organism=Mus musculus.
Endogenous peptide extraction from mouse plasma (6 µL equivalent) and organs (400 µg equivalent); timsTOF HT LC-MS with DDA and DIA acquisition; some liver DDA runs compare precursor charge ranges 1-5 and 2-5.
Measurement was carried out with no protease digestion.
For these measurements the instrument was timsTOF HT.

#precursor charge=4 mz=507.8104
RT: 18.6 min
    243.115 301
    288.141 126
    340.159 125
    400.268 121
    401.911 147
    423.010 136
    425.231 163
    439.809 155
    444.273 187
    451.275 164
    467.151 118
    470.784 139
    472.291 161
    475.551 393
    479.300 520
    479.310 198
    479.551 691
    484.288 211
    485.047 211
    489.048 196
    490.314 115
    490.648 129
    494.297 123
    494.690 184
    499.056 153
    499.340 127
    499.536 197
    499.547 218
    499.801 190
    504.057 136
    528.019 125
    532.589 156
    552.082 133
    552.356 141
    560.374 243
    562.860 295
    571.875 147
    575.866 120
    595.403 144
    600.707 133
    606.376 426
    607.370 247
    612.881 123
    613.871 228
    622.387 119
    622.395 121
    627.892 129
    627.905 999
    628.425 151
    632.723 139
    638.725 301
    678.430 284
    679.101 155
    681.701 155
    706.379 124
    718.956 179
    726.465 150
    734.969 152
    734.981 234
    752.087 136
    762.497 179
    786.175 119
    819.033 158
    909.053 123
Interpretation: NPYGKITGTVKRKLPSRL
P(correct): 90%
Lower-ranked matches: none close
PTMs: none; Chemical formula: C91H158N28O24; Calculated monoisotopic mass: 2027.2004 Da; Explained intensity: 33%; Bond coverage: 7 of 17; Protein: Uricase (Uox, P25688); Neutral mass: 2027.212 Da
Fragment matches: {"y11++": 627.905, "y17++++ M+1": 479.551, "y17++++": 479.300, "y16+++": 606.376, "y17+++": 638.725, "y12++": 678.430, "y4+": 472.291, "y13++": 734.969, "y13-NH3++": 726.465, "y13+++ M+1": 490.648, "y8++": 499.340, "y16++": 909.053, "y13+++": 490.314}